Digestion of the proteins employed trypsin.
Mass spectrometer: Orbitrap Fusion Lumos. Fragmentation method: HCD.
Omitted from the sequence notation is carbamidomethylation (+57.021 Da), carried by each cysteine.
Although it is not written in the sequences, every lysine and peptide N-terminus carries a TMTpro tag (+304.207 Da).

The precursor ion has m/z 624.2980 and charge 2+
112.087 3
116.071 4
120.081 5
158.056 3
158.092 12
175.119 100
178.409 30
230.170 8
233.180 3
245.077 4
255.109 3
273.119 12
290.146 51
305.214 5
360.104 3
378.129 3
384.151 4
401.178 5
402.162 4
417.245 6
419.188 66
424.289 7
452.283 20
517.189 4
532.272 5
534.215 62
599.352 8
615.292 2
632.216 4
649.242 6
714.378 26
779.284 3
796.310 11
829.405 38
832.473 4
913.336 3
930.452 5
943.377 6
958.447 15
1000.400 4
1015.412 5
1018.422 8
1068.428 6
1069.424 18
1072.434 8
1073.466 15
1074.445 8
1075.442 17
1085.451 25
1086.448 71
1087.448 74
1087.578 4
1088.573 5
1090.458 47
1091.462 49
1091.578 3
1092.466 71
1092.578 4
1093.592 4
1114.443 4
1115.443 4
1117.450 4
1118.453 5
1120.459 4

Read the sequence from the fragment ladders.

The precursor, m/z 624.2980 with charge state 2+, has neutral mass 1246.581 Da.

In the y series, reading runs from the C-terminus and begins at water plus a proton (19.018):
y1 175.119: +156.101 = R
y2 290.146: +115.027 = D
y3 419.188: +129.042 = E
y4 534.215: +115.027 = D
y5 649.242: +115.027 = D
y6 796.310: +147.068 = F
Remaining mass between the last y ion and MH+: 451.28 = F with the terminal +304.21

With a proton (1.007) as the starting point, the b ladder from the N-terminus reads:
b1 452.283: +451.276 = F with the terminal +304.21
b2 599.352: +147.069 = F
b3 714.378: +115.026 = D
b4 829.405: +115.027 = D
b5 958.447: +129.042 = E
b6 1073.466: +115.019 = D
(MH+ - H2O) less the final b ion: 156.11 = R

Peptide match FFDDEDR; calc. mass 1246.579 Da.

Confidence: 99%
What each peak is: 175.12 -> y1+; 419.19 -> y3+; 534.22 -> y4+; 290.15 -> y2+; 829.41 -> b4+; 714.38 -> b3+; 452.28 -> b1+; 958.45 -> b5+; 1073.47 -> b6+; 273.12 -> y2-NH3+; 158.09 -> y1-NH3+; 796.31 -> y6+; 599.35 -> b2+; 424.29 -> a1+; 649.24 -> y5+; 120.08 -> imm(F); 305.21 -> whole tag; 930.45 -> a5+; 401.18 -> y3-H2O+; 517.19 -> y4-NH3+; 402.16 -> y3-NH3+; 245.08 -> int DE; 632.22 -> y5-NH3+; 360.10 -> int DDE; 378.13 -> int FDD; 779.28 -> y6-NH3+; 112.09 -> imm(R-NH3); 615.29 -> p-H2O++